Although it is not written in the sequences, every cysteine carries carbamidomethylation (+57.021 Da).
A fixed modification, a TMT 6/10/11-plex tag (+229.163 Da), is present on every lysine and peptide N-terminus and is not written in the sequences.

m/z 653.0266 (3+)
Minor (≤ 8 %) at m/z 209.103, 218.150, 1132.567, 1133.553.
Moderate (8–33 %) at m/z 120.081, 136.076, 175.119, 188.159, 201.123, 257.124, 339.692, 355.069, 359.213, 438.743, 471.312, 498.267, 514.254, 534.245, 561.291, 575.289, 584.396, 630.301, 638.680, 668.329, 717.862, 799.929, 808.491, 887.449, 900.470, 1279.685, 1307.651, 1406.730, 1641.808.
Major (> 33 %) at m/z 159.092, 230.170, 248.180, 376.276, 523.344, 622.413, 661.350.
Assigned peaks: 376.28 -> y1 +K; 523.34 -> y2 +F; 622.41 -> y3 +V; 808.49 -> y4 +W; 1279.69 -> y9; 799.93 -> y11++ +YR; 359.21 -> b1 +E; 339.69 -> b3++ +YR; 575.29 -> b8++; 668.33 -> b9++ +W; 717.86 -> b10++ +V; 661.35 -> b3-NH3; 887.45 -> b5-NH3; 120.08 -> imm F; 136.08 -> imm Y; 159.09 -> imm W; 230.17 -> cleaved tag
Possible identities:
1) EYRPETGSWVFK | very high, 99%
Formula: C86[13C]8H139N19[15N]2O24 | Calculated monoisotopic mass: 1956.0511 Da | Mass error: +3.5 ppm | Bonds covered: 6 of 11 | Protein: Nuclear pore complex protein Nup98-Nup96 (NUP98, P52948) | Species: Homo sapiens

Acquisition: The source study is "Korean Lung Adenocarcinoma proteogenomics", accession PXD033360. This sample is of Homo sapiens origin. Recorded for this sample: material: lung tissue; clinical group: never-smoker lung adenocarcinoma without EGFR or ALK alteration; extract: tryptic peptides, high-pH reversed-phase fraction, global proteome; fraction: 6. enzyme=trypsin. Fragmentation: HCD; instrument: Q Exactive.